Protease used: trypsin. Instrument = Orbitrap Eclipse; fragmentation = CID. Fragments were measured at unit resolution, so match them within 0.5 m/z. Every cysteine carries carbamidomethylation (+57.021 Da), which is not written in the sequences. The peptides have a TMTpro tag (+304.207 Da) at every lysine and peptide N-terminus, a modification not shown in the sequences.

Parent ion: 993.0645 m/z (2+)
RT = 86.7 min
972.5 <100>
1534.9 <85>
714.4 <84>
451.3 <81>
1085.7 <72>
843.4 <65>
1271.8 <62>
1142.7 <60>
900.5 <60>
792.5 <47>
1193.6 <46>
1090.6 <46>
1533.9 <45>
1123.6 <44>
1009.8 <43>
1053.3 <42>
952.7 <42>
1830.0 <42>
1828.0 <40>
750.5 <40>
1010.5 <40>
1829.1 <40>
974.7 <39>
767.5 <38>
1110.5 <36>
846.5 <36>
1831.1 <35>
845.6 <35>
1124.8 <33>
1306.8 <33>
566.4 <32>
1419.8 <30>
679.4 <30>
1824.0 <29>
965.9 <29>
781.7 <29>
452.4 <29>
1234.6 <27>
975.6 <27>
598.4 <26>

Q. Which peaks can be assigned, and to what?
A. 451.3 y1 | 566.4 y2 | 679.4 y3 | 792.5 y4 | 1085.7 y7 | 1142.7 y8 | 1271.8 y9 | 1533.9 y11 | 767.5 y11^2 | 714.4 b3 | 843.4 b4 | 900.5 b5 | 1193.6 b8 | 1306.8 b9 | 1419.8 b10 | 1534.9 b11

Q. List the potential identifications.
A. FFDEGPPVLLDK (prob. 99%)